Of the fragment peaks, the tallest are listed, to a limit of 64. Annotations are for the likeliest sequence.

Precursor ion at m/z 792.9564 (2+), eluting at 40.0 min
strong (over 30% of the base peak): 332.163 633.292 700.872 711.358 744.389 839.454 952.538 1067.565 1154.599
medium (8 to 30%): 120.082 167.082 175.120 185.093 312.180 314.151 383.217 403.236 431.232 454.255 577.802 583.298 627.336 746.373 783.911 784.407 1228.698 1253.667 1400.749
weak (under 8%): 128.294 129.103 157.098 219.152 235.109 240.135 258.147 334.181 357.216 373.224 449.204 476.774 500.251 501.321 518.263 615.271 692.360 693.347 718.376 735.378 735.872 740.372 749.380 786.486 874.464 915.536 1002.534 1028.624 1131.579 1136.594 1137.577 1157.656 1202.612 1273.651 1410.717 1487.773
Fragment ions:
mz,ion
175.120,y1
373.224,y3
501.321,y4
786.486,y7
915.536,y8
1028.624,y9
1157.656,y10
1228.698,y11
258.147,b3
357.216,b4
240.135,b3-H2O
ID: ASVVAELETLAKPTR (prob. 90%)
Calculated monoisotopic mass: 1583.8883 Da | Precursor mass error: +6.3 ppm | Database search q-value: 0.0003 | Source protein: Chaperonin GroEL (groL, A0A4V0YRB5) | Residues: 125-139 | Peptide ends: one end was not made by the enzyme | Order not fixed by the main ion series: A1-V3, T9-A11, P13-T14

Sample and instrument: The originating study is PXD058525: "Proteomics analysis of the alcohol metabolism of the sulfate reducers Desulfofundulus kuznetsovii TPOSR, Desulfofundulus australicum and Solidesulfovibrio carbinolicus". Proteins were subjected to digestion with trypsin. Mass spectrometer: Orbitrap Exploris 480. Fragmentation method: HCD.